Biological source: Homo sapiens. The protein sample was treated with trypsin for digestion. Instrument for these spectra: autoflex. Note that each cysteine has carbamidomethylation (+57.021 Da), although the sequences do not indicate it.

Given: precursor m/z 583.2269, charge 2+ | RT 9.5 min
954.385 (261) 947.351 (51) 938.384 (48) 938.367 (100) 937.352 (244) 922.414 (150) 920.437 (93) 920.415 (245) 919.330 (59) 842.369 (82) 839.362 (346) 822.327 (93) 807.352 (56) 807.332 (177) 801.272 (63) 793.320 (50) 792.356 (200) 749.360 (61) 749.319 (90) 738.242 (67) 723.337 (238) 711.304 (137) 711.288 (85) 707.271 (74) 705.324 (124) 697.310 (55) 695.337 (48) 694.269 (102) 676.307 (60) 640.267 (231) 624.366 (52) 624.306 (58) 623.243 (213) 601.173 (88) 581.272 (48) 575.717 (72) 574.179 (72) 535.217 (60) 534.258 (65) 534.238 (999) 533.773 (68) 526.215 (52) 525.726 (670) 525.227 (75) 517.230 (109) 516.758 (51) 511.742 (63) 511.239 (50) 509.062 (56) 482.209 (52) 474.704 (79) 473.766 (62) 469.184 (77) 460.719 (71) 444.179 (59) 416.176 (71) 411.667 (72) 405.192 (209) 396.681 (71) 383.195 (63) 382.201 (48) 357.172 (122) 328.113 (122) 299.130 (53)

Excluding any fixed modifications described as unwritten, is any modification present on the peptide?
Yes. To be listed: phosphorylation on S8.

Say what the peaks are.
738.24: y6, 937.35: y8 +QA, 357.17: b3 +LDQ, 723.34: b7, 416.18: y4-H3PO4, 640.27: y6-H3PO4, 711.30: y7-H3PO4, 839.36: y8-H3PO4, 919.33: y8-H2O, 954.39: y9-H3PO4, 705.32: b7-H2O, 792.36: b8-H3PO4, 396.68: b8-H3PO4^2+, 920.42: b9-H3PO4, 460.72: b9-H3PO4^2+, 534.24: p-H3PO4^2+

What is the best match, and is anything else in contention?
1. LDQAHSAS(ph)QE - 0.90
2. LDQAHS(ph)ASQE - 0.05
Positional isomers that this scan does not fully resolve.